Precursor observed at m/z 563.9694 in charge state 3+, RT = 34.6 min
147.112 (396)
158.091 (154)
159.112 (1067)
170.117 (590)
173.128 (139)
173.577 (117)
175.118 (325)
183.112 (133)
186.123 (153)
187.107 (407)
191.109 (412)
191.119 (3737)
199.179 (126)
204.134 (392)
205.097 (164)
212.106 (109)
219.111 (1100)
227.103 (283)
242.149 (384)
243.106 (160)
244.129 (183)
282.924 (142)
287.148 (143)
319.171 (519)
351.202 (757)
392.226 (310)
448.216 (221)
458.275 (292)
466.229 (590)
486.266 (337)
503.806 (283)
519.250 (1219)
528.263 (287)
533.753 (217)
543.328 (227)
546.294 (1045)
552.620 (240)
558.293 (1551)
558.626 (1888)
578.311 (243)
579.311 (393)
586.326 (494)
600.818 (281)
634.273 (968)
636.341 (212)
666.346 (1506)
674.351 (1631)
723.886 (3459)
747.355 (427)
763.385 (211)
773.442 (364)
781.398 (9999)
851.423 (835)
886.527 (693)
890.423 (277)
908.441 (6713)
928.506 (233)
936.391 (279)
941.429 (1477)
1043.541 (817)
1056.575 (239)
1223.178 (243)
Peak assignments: 175.118 = y1, 319.171 = y3, 448.216 = y4, 519.250 = y5, 634.273 = y6, 747.355 = y7, 600.818 = y11++, 674.351 = y12++, 723.886 = y13++, 781.398 = y14++, 244.129 = b2, 586.326 = b10++, 158.091 = y1-NH3, 227.103 = b2-NH3, 558.293 = prec-NH3+++, 558.626 = prec-NH3+++ isotope
Best hit: KDVFRPSLLDAESGR, 99%
Modified residues: none
Formula: C73H120N22O24
Cleavages seen: 10 of 14
Looks chimeric with: AFGGQSLDFGK/2 at m/z 563.78, with 147.112 = y1, 204.134 = y2, 219.111 = b2, 351.202 = y3, 466.229 = y4, 579.311 = y5, 666.346 = y6, 851.423 = y8, 908.441 = y9

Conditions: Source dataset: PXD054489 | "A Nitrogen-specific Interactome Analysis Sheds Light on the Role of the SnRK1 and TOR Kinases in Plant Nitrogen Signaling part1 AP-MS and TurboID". Taxon: Arabidopsis thaliana. Conditions of this sample: strain: PSB-D cell culture; material: cell suspension culture cells. The digesting enzyme was trypsin. The mass spectrometer used for acquisition was Q Exactive.